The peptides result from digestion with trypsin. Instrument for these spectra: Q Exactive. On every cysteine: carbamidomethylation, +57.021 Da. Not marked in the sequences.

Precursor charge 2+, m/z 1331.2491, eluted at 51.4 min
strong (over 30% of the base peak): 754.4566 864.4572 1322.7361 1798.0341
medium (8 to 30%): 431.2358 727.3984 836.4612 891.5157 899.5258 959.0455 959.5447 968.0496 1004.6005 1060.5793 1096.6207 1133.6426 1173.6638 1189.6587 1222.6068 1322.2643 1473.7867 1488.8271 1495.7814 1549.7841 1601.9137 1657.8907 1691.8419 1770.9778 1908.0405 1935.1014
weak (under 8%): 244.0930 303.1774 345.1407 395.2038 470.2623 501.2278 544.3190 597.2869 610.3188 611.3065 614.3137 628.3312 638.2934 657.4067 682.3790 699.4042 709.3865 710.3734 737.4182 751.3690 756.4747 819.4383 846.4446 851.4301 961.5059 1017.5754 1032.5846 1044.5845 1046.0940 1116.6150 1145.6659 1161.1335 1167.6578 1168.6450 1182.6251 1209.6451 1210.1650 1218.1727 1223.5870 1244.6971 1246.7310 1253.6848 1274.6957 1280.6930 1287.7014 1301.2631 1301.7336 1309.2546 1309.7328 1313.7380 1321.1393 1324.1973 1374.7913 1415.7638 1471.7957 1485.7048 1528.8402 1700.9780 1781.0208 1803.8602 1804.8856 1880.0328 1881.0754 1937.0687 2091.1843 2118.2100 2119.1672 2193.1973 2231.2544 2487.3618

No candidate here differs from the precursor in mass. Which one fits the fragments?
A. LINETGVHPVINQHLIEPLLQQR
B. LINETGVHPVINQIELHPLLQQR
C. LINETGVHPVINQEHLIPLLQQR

LINETGVHPVINQIELHPLLQQR, labeled B. Totals of matched b and y ions: 34 for A, 39 for B and 34 for C.

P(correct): 99%
Matched peaks:
244.09: NE internal
303.18: y2
345.14: NET internal
395.20: TGVH internal
431.24: y3
470.26: b4
544.32: y4
610.32: b6-18
611.31: b6-17
628.33: b6
657.41: y5
699.40: a7
709.39: b7-18
710.37: b7-17
727.40: b7
754.46: y6
836.46: a8
846.44: b8-18
864.46: b8
891.52: y7
899.53: y15^2+
959.05: y16-18^2+
959.54: y16-17^2+
961.51: b9
968.05: y16^2+
1004.60: y8
1017.58: y17^2+
1032.58: a10
1046.09: y18^2+
1060.58: b10
1096.62: y19^2+
1116.62: y9-17
1133.64: y9
1145.67: a11
1161.13: y20^2+
1173.66: b11
1209.65: y21-17^2+
1210.17: y21-17^2+ 13C
1218.17: y21^2+
1246.73: y10
1274.70: y22^2+
1287.70: b12
1322.74: precursor-17^2+
1374.79: y11
1415.76: b13
1471.80: y12-17
1488.83: y12
1528.84: b14
1601.91: y13
1657.89: b15
1700.98: y14
1770.98: b16
1781.02: y15-17
1798.03: y15
1880.03: a17
1908.04: b17
1935.10: y16
2091.18: y18
2231.25: b20
2487.36: b22